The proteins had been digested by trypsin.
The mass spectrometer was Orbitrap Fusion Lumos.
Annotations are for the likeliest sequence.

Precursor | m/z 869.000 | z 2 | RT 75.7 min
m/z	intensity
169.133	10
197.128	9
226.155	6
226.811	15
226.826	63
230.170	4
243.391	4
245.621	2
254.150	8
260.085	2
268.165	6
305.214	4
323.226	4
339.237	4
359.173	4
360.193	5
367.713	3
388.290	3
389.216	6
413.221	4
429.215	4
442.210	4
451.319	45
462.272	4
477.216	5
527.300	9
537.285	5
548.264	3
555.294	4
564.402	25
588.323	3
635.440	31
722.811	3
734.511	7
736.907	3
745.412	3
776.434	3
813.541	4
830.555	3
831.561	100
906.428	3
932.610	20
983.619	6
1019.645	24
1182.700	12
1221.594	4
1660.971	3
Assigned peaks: 451.319 -> y1 +K[TMTpro], 564.402 -> y2 +L, 635.440 -> y3 +A, 734.511 -> y4 +V, 831.561 -> y5 +P, 932.610 -> y6 +T, 1019.645 -> y7 +S, 1182.700 -> y8 +Y, 359.173 -> b4, 555.294 -> b6 +PV, 906.428 -> b9 +YST, 537.285 -> b6-H2O, 527.300 -> a6, 169.133 -> int. PV-CO, 197.128 -> int. PV, 254.150 -> int. GPV, 268.165 -> int. LGP, 360.193 -> int. PVY, 305.214 -> intact tag
Ranking:
1. MGLGPVYSTPVALK[TMTpro] (0.99)
Theoretical neutral mass: 1735.9867 Da | Share of listed intensity explained: 66% | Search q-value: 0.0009 | Taxon: Bdellovibrio bacteriovorus | Precursor neutral mass: 1735.985 Da